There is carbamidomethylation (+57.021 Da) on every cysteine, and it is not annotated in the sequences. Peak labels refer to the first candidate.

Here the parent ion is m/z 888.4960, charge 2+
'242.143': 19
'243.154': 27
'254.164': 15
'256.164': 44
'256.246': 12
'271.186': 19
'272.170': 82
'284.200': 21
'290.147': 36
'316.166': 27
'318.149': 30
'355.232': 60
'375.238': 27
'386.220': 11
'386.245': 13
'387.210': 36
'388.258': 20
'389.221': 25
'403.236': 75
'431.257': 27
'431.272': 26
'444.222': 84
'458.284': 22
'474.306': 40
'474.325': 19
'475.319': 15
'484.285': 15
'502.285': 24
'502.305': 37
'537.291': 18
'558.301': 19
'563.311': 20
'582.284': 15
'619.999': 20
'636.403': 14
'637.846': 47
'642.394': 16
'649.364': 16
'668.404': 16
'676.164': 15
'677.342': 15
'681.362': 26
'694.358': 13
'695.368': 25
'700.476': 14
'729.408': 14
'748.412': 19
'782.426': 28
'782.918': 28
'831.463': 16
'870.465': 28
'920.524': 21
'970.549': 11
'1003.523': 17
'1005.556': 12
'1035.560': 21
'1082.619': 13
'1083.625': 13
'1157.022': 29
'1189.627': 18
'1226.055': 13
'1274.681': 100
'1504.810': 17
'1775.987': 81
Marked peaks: {"272.170": "y2 +PR", "444.222": "y4 +GD", "694.358": "y6 +IH", "920.524": "y8 +LI", "1035.560": "y9 +D", "1274.681": "y12 +PAA", "637.846": "y12²⁺", "782.426": "y15²⁺ +AAF", "284.200": "b3 +VLA", "355.232": "b4 +A", "502.305": "b5 +F", "1082.619": "b11", "1504.810": "b15", "677.342": "y6-NH3", "484.285": "b5-H2O", "474.306": "a5", "256.164": "int(LAA)", "290.147": "int(AAF)", "316.166": "int(AFP)", "403.236": "int(LAAF)", "1083.625": "b11 M+1"}
Ranking:
1. VLAAFPAADLIIHGDPR | very high
Modified residues: none
Calculated mass: 1774.9730 Da
Precursor error: +2.5 ppm
Bonds covered: 9 of 16

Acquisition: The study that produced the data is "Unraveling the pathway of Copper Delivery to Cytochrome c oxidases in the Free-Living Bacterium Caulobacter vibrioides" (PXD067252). The biological material was derived from Caulobacter vibrioides NA1000. Sample conditions: strain: NA1000; material: whole cells. Digestion enzyme: trypsin. Spectrometer: timsTOF Pro.